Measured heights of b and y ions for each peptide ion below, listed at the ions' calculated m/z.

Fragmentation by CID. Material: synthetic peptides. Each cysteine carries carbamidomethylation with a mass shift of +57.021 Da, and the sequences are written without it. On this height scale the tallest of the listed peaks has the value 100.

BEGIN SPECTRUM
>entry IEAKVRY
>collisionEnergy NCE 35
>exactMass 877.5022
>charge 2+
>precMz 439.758
           idx            m/z    intensité %    attribution
             1       765.4254             15             y6
             2       697.4355              1             b6
             3       636.3828            100             y5
             4       565.3456             18             y4
             5       541.3344              2             b5
             6       383.2163             20           y6^2
             7       349.2214             14           b6^2
             8       338.1823              7             y2
             9       318.6950             61           y5^2
            10       314.1711              5             b3
            11       283.1765              3           y4^2
            12       243.1339             35             b2
            13       182.0812              2             y1
END SPECTRUM

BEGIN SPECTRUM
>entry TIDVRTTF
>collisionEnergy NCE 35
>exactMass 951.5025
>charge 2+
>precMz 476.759
           idx            m/z    intensité %    attribution
             1       787.4308              9             b7
             2       738.3781            100             y6
             3       623.3511              7             y5
             4       585.3355              2             b5
             5       524.2827              6             y4
             6       429.2344              2             b4
             7       394.2191              4           b7^2
             8       330.1660              5             b3
             9       215.1390             26             b2
            10       166.0863              4             y1
END SPECTRUM

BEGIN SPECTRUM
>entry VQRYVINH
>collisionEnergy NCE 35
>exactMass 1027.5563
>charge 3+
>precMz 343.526
           idx            m/z    intensité %    attribution
             1       646.3671              4             b5
             2       547.2987              7             b4
             3       482.2722              7             y4
             4       465.2512            100           y7^2
             5       437.2507              4           b7^2
             6       401.2219             60           y6^2
             7       384.2354              9             b3
             8       383.2037             33             y3
             9       323.6872             15           b5^2
            10       323.1714              2           y5^2
            11       274.1530              7           b4^2
            12       270.1197              5             y2
            13       241.6397              1           y4^2
            14       228.1343              7             b2
            15       192.1055              3           y3^2
            16       156.0768             16             y1
END SPECTRUM

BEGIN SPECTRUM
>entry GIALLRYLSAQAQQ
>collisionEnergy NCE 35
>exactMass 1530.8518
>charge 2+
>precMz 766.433
           idx            m/z    intensité %    attribution
             1      1385.7899             13            b13
             2      1257.7313             19            b12
             3      1186.6942             40            b11
             4      1177.6324              1            y10
             5      1064.5483              4             y9
             6      1058.6357             66            b10
             7       987.5986             38             b9
             8       908.4472              9             y8
             9       900.5665            100             b8
            10       787.4825              5             b7
            11       745.3839             22             y7
            12       737.9225             35          y13^2
            13       693.3986             28          b13^2
            14       681.3804              6          y12^2
            15       645.8619              3          y11^2
            16       632.2998             61             y6
            17       629.3693             11          b12^2
            18       624.4191             15             b6
            19       593.8508              6          b11^2
            20       545.2678             19             y5
            21       532.7778              4           y9^2
            22       529.8215             14          b10^2
            23       494.3029              2           b9^2
            24       474.2307             35             y4
            25       468.3181              2             b5
            26       346.1721             18             y3
            27       275.1350              6             y2
END SPECTRUM

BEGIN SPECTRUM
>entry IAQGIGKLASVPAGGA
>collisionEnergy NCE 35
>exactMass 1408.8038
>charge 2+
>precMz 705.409
           idx            m/z    intensité %    attribution
             1      1097.6313              3            y13
             2      1040.6099              4            y12
             3      1038.6306            100            b11
             4       939.5622             11            b10
             5       927.5258             12            y11
             6       870.5043              3            y10
             7       852.5302             19             b9
             8       781.4930              5             b8
             9       742.4094              3             y9
            10       668.4090              7             b7
            11       660.8853              5          b15^2
            12       648.8671              5          y15^2
            13       632.3746              6          b14^2
            14       629.3253              4             y8
            15       613.3486              8          y14^2
            16       603.8639              4          b13^2
            17       568.3453              2          b12^2
            18       558.2882             11             y7
            19       540.3140              3             b6
            20       520.8086              1          y12^2
            21       519.8190              2          b11^2
            22       483.2926              4             b5
            23       471.2562             10             y6
            24       372.1878             69             y5
            25       370.2085              1             b4
            26       313.1870              1             b3
END SPECTRUM

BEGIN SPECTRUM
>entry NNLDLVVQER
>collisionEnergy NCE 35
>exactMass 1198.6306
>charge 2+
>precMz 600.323
           idx            m/z    intensité %    attribution
             1      1025.5262              4             b9
             2       971.5520             51             y8
             3       896.4836              9             b8
             4       858.4680             69             y7
             5       768.4250             19             b7
             6       743.4410             26             y6
             7       669.3566             32             b6
             8       630.3569             44             y5
             9       570.2882             24             b5
            10       543.3011              8           y9^2
            11       531.2885             81             y4
            12       486.2797            100           y8^2
            13       457.2041             17             b4
            14       432.2201             43             y3
            15       342.1772             30             b3
            16       304.1616             13             y2
            17       229.0931             30             b2
            18       175.1190              1             y1
END SPECTRUM

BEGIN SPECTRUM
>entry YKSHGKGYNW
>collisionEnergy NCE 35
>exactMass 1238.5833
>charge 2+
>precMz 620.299
           idx            m/z    intensité %    attribution
             1      1035.5006             10             b9
             2       948.4323             85             y8
             3       921.4577             18             b8
             4       861.4002             33             y7
             5       758.3944              7             b7
             6       724.3413             33             y6
             7       701.3729             18             b6
             8       667.3198             11             y5
             9       573.2780              2             b5
            10       539.2249             23             y4
            11       538.7672             48           y9^2
            12       518.2540            100           b9^2
            13       516.2565             28             b4
            14       482.2034             10             y3
            15       474.7198              7           y8^2
            16       461.2325              6           b8^2
            17       379.1976              7             b3
            18       319.1401             15             y2
            19       292.1656             34             b2
            20       287.1426              1           b5^2
            21       205.0972              4             y1
END SPECTRUM

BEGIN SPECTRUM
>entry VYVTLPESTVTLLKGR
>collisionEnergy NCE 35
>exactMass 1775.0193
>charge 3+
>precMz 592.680
           idx            m/z    intensité %    attribution
             1       838.9827              6          y15^2
             2       757.4510            100          y14^2
             3       707.9169             53          y13^2
             4       687.4512              2             y6
             5       657.3930             12          y12^2
             6       600.8510             29          y11^2
             7       586.4035              4             y5
             8       576.3392             11             b5
             9       552.3246              1          y10^2
            10       487.8033              2           y9^2
            11       463.2551              2             b4
            12       362.2074              5             b3
            13       263.1390             14             b2
END SPECTRUM

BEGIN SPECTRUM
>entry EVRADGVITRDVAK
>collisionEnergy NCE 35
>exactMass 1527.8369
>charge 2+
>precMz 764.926
           idx            m/z    intensité %    attribution
             1      1144.6321              2            y11
             2      1097.6062              1            b10
             3      1073.5950              2            y10
             4       958.5680             27             y9
             5       941.5051              3             b9
             6       840.4574              2             b8
             7       727.3734              2             b7
             8       700.4044            100          y13^2
             9       691.8730             23          b13^2
            10       689.3940              2             y6
            11       656.3544              2          b12^2
            12       628.3049              1             b6
            13       606.8202             17          b11^2
            14       588.3464              1             y5
            15       572.8196              2          y11^2
            16       571.2834             24             b5
            17       549.3067              3          b10^2
            18       456.2565              1             b4
            19       432.2453              2             y4
            20       385.2194              1             b3
            21       364.1903              1           b7^2
END SPECTRUM